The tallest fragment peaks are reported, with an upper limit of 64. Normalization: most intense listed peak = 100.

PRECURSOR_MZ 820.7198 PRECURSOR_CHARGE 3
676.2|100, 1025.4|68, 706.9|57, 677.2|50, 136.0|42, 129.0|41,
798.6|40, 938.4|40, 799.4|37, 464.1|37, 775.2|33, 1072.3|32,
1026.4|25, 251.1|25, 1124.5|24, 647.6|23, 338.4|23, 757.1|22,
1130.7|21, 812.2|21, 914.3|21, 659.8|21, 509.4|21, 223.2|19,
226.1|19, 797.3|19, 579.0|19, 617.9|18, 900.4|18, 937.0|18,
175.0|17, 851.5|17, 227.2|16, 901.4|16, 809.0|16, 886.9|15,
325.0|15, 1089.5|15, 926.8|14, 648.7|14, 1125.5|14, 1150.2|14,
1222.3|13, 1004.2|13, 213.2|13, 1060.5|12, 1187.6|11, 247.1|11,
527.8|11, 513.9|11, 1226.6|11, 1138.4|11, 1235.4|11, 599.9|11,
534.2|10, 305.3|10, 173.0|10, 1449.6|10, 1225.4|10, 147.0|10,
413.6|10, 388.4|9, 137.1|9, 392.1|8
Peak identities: y6 676.2 | y9 1025.4 | y6 isotope 677.2 | Imm-Y 136.0 | y8 938.4 | y4 464.1 | y7 775.2 | b10 1072.3 | y9 isotope 1026.4 | y10 1124.5 | b8 914.3 | b12-H2O++ 659.8 | y5 579.0 | y1 175.0 | y10 isotope 1125.5 | b11 1235.4 | b2 173.0 | y11 1225.4 | y7++ 388.4
Proposed peptide: ATIRDNQDGTYTVSYVPDMTGR
Probability correct: 99%
Runners-up: -
Elemental formula: C103H162N30O38S; Monoisotopic mass: 2459.1387 Da; Explained intensity: 42%; Neutral mass: 2459.138 Da; Order not fixed by the main ion series: A1-T2, I3-D8, G9-T10, M19-G21

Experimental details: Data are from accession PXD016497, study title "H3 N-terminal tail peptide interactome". In terms of species, the sample is from Xenopus laevis. Enzyme used for proteolysis: trypsin. Which instrument and fragmentation? Orbitrap Fusion and HCD. Fragment m/z values are accurate only to about 0.5.